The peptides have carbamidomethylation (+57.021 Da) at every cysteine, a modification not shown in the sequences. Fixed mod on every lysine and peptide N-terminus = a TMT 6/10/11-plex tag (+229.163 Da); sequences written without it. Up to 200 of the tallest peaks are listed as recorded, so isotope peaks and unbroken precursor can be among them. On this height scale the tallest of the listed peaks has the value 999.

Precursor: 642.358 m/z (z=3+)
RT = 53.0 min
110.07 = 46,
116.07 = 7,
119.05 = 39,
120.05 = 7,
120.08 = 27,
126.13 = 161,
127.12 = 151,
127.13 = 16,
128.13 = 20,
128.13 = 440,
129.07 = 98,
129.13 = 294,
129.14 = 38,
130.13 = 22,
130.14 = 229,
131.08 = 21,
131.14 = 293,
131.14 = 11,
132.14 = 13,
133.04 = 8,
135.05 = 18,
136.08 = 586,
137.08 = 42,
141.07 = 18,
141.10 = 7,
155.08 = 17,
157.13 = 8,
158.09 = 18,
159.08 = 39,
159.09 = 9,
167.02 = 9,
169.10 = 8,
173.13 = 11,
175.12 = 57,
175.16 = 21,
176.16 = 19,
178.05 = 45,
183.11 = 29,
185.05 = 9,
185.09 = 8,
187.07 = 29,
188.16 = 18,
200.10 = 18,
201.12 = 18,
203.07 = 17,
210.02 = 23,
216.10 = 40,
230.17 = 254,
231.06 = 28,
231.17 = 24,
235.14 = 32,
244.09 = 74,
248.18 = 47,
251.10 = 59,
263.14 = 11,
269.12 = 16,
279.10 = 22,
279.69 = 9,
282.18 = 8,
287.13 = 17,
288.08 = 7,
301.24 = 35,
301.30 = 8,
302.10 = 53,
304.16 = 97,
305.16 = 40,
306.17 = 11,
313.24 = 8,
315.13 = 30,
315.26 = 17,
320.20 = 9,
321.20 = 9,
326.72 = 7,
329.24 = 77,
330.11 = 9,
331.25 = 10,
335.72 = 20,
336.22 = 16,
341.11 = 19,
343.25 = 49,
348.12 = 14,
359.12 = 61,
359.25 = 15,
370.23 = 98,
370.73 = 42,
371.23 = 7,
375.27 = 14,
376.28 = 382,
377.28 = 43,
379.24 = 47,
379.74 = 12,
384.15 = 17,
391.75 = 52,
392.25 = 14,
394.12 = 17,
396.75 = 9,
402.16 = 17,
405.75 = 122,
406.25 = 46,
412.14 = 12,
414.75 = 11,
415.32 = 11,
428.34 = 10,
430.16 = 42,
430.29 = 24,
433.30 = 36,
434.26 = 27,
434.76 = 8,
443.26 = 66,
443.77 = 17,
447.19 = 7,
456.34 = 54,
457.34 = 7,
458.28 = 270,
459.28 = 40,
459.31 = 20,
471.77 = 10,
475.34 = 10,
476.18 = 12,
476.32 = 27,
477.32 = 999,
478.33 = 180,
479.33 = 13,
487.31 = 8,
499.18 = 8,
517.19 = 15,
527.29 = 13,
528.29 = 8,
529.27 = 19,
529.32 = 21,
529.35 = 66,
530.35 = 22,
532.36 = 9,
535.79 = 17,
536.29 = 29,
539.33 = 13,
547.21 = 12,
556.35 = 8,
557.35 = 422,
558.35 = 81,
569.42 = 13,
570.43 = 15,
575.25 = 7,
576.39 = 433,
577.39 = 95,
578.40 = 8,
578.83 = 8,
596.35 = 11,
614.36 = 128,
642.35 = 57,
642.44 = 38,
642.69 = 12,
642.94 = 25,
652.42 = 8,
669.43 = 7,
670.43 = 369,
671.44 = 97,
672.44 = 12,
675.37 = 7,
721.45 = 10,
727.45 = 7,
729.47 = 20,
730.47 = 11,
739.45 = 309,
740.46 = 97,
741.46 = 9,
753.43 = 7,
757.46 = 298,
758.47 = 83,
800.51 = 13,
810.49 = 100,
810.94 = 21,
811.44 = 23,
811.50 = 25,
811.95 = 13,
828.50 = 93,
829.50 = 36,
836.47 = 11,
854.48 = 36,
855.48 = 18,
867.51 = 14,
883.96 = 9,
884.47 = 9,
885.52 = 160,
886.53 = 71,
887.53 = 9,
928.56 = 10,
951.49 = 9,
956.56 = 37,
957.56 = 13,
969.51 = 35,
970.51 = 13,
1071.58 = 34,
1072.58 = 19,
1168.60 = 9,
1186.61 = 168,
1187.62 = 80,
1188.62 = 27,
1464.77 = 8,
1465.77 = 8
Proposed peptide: VEVLSAGADDYVTK
Probability: 0.99
Modifications: only the fixed ones
Chemical formula: C80[13C]8H143N17[15N]2O28
Monoisotopic mass: 1924.0559 Da
Neutral mass: 1924.052 Da
Residues whose order the peaks leave open: none
Peak identities:
- 376.28: y1
- 477.32: y2
- 576.39: y3
- 739.45: y4
- 370.23: y4++
- 854.48: y5
- 969.51: y6
- 1168.60: y9
- 329.24: b1
- 458.28: b2
- 557.35: b3
- 670.43: b4
- 757.46: b5
- 828.50: b6
- 885.52: b7
- 956.56: b8
- 1071.58: b9
- 1186.61: b10
- 359.25: y1-NH3
- 459.31: y2-H2O
- 279.69: y3-H2O++
- 721.45: y4-H2O
- 836.47: y5-H2O
- 951.49: y6-H2O
- 539.33: b3-H2O
- 652.42: b4-H2O
- 810.49: b6-H2O
- 867.51: b7-H2O
- 301.24: a1
- 430.29: a2
- 529.35: a3
- 642.44: a4
- 729.47: a5
- 800.51: a6
- 928.56: a8
- 129.07: internal AG
- 131.08: internal SA-CO
- 141.07: internal SA-H2O
- 159.08: internal SA
- 173.13: internal LS-CO
- 183.11: internal LS-H2O
- 187.07: internal AD
- 200.10: internal AGA
- 201.12: internal LS
- 203.07: internal DD-CO
- 216.10: internal SAG
- 231.06: internal DD
- 235.14: internal YV-CO
- 244.09: internal GAD
- 251.10: internal DY-CO
- 263.14: internal YV
- 279.10: internal DY
- 287.13: internal SAGA
- 302.10: internal ADD
- 315.13: internal AGAD
- 359.12: internal GADD
- 394.12: internal DDY
- 136.08: Imm-Y
- 230.17: tag ion
- 126.13: reporter
- 127.12: reporter
- 127.13: reporter
- 128.13: reporter
- 128.13: reporter
- 129.13: reporter
- 129.14: reporter
- 130.13: reporter
- 130.14: reporter
- 131.14: reporter
- 131.14: reporter
- 132.14: reporter M+1
- 137.08: Imm-Y M+1
- 231.17: tag ion M+1
- 370.73: y4++ M+1
- 371.23: y4++ M+2
- 377.28: y1 M+1
- 459.28: b2 M+1
- 478.33: y2 M+1
- 479.33: y2 M+2
- 530.35: a3 M+1
- 558.35: b3 M+1
- 577.39: y3 M+1
- 578.40: y3 M+2
- 671.44: b4 M+1
- 672.44: b4 M+2
- 730.47: a5 M+1
- 740.46: y4 M+1
- 741.46: y4 M+2
- 758.47: b5 M+1
- 811.50: b6-H2O M+1
- 829.50: b6 M+1
- 855.48: y5 M+1
- 886.53: b7 M+1
- 887.53: b7 M+2
- 970.51: y6 M+1
- 1072.58: b9 M+1
- 1187.62: b10 M+1
- 1188.62: b10 M+2

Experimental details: Peptides were generated by digestion with trypsin.